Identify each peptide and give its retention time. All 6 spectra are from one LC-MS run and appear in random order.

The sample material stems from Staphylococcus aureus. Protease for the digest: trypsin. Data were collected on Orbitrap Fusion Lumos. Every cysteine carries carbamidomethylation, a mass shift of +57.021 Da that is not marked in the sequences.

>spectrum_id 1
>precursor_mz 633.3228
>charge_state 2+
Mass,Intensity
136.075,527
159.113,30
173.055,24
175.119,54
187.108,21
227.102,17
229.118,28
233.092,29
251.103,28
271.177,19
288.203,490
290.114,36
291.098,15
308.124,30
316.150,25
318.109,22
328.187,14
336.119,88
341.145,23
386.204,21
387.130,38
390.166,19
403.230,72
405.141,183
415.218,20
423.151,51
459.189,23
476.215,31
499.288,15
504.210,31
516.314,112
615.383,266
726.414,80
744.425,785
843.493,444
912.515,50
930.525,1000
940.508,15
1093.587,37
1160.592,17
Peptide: DGYSVEVIDLR
Est. probability: 99%
Identified fragments:
mz,ion
175.12,y1 +R
288.20,y2 +L
403.23,y3 +D
516.31,y4 +I
615.38,y5 +V
744.43,y6 +E
843.49,y7 +V
930.53,y8 +S
1093.59,y9 +Y
173.06,b2 +DG
336.12,b3 +Y
423.15,b4 +S
271.18,y2-NH3
386.20,y3-NH3
499.29,y4-NH3
726.41,y6-H2O
912.52,y8-H2O
318.11,b3-H2O
405.14,b4-H2O
504.21,b5-H2O
308.12,a3
159.11,internal-SV-CO
187.11,internal-SV
229.12,internal-VE
233.09,internal-YS-H2O
251.10,internal-YS
316.15,internal-SVE
328.19,internal-VEV
415.22,internal-SVEV
136.08,Imm-Y
Eluted at 80.3 min

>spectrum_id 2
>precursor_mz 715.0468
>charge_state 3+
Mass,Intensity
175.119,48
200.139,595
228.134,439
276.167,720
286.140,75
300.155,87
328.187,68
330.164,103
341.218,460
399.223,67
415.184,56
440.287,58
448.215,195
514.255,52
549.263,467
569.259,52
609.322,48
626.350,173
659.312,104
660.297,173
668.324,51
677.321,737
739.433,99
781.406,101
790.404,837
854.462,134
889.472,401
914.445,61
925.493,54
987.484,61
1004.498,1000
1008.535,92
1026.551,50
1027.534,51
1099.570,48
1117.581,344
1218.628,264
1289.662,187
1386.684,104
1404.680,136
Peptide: NLIVDALDATLDVLQTGDTR
Est. probability: 99%
Identified fragments:
mz,ion
175.12,y1 +R
276.17,y2 +T
448.22,y4 +GD
549.26,y5 +T
677.32,y6 +Q
790.40,y7 +L
889.47,y8 +V
1004.50,y9 +D
1117.58,y10 +L
1218.63,y11 +T
1289.66,y12 +A
228.13,b2 +NL
341.22,b3 +I
440.29,b4 +V
626.35,b6 +DA
739.43,b7 +L
854.46,b8 +D
925.49,b9 +A
1026.55,b10 +T
659.31,y6-H2O
660.30,y6-NH3
1099.57,y10-H2O
1386.68,y13-H2O
609.32,b6-NH3
1008.54,b10-H2O
200.14,a2
286.14,internal-VDA
300.16,internal-DAL
328.19,internal-IVD
330.16,internal-TLD
399.22,internal-IVDA
415.18,internal-DALD
Eluted at 140.1 min

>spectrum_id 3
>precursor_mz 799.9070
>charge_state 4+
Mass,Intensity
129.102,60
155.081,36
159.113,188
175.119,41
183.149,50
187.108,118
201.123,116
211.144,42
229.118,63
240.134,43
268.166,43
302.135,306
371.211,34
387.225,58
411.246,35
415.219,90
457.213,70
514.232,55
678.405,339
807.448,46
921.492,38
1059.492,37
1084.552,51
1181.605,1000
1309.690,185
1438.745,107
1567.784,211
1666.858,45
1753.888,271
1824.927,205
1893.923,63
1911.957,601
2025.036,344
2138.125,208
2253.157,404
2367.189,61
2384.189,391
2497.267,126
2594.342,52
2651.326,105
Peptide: SVDIMGPLMDLLSASVEEKPYNEPGIVHR
Est. probability: 99%
Identified fragments:
mz,ion
175.12,y1 +R
411.25,y3 +VH
678.41,y6 +PGI
807.45,y7 +E
921.49,y8 +N
1084.55,y9 +Y
1181.61,y10 +P
1309.69,y11 +K
1438.75,y12 +E
1567.78,y13 +E
1666.86,y14 +V
1753.89,y15 +S
1824.93,y16 +A
1911.96,y17 +S
2025.04,y18 +L
2138.13,y19 +L
2253.16,y20 +D
2384.19,y21 +M
2497.27,y22 +L
2594.34,y23 +P
187.11,b2 +SV
302.14,b3 +D
415.22,b4 +I
1059.49,b10
159.11,a2
387.23,a4
155.08,internal-GP
183.15,internal-PL-CO
201.12,internal-LS
211.14,internal-PL
229.12,internal-DI
268.17,internal-GPL
457.21,internal-PLMD
Eluted at 128.4 min

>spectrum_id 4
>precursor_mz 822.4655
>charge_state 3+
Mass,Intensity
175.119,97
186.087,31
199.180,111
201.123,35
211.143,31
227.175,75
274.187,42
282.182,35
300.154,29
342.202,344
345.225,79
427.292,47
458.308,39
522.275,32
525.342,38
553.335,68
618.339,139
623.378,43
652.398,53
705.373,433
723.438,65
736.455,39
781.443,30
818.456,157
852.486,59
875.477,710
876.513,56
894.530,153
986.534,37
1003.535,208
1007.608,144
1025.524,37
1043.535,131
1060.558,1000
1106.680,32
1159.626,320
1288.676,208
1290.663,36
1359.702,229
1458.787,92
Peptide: ILDLPLATGLVAEVGQGLSCIAVR
Est. probability: 99%
Identified fragments:
mz,ion
175.12,y1 +R
274.19,y2 +V
345.23,y3 +A
458.31,y4 +I
618.34,y5 +C
705.37,y6 +S
818.46,y7 +L
875.48,y8 +G
1003.54,y9 +Q
1060.56,y10 +G
1159.63,y11 +V
1288.68,y12 +E
1359.70,y13 +A
1458.79,y14 +V
227.18,b2 +IL
342.20,b3 +D
736.46,b7
894.53,b9 +TG
1007.61,b10 +L
1106.68,b11 +V
1043.54,y10-NH3
876.51,b9-H2O
199.18,a2
186.09,internal-GQ
201.12,internal-LS
211.14,internal-LP
282.18,internal-PLA
300.15,internal-VAE
553.34,internal-PLATGL
Eluted at 134.7 min

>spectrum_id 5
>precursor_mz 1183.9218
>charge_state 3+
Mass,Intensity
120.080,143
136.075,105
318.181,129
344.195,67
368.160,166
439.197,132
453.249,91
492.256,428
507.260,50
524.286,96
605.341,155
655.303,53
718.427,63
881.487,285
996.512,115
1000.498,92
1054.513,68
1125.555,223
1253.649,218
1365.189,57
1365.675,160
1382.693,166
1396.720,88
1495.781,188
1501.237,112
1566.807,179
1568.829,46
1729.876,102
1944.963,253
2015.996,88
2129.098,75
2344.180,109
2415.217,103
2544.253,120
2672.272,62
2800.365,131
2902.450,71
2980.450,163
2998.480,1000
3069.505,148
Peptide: LGFYAPTAGQEASQLASQYALEKEDYILPGYR
Est. probability: 99%
Identified fragments:
mz,ion
492.26,y4
605.34,y5 +L
718.43,y6 +I
881.49,y7 +Y
996.51,y8 +D
1125.56,y9 +E
1253.65,y10 +K
1382.69,y11 +E
1495.78,y12 +L
1566.81,y13 +A
1729.88,y14 +Y
1944.96,y16 +SQ
2016.00,y17 +A
2129.10,y18 +L
2344.18,y20 +SQ
2415.22,y21 +A
2544.25,y22 +E
1365.19,y24²⁺ +GQ
2800.37,y25 +A
2998.48,y27 +PT
3069.51,y28 +A
318.18,b3 +LGF
1365.68,y11-NH3
2980.45,y27-H2O
368.16,internal-GFY
439.20,internal-GFYA
120.08,Imm-F
136.08,Imm-Y
Eluted at 117.6 min

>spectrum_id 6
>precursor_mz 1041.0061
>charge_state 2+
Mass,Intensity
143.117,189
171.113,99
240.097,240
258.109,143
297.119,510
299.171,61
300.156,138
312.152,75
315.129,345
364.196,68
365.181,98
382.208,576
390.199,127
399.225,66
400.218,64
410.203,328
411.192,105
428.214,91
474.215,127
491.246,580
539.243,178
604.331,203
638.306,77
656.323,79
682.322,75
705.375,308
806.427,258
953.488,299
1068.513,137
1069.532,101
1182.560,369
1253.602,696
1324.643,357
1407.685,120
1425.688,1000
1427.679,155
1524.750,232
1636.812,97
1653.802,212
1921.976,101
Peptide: EQGIEVTAANDFTTITNEK
Est. probability: 99%
Identified fragments:
mz,ion
390.20,y3 +NEK
491.25,y4 +T
604.33,y5 +I
705.38,y6 +T
806.43,y7 +T
953.49,y8 +F
1068.51,y9 +D
1182.56,y10 +N
1253.60,y11 +A
1324.64,y12 +A
1425.69,y13 +T
1524.75,y14 +V
1653.80,y15 +E
258.11,b2 +EQ
315.13,b3 +G
428.21,b4 +I
656.32,b6 +EV
474.22,y4-NH3
1407.69,y13-H2O
240.10,b2-H2O
297.12,b3-H2O
410.20,b4-H2O
411.19,b4-NH3
539.24,b5-H2O
638.31,b6-H2O
400.22,a4
143.12,internal-GI-CO
171.11,internal-GI
299.17,internal-QGI
300.16,internal-GIE
399.23,internal-GIEV
Eluted at 80.8 min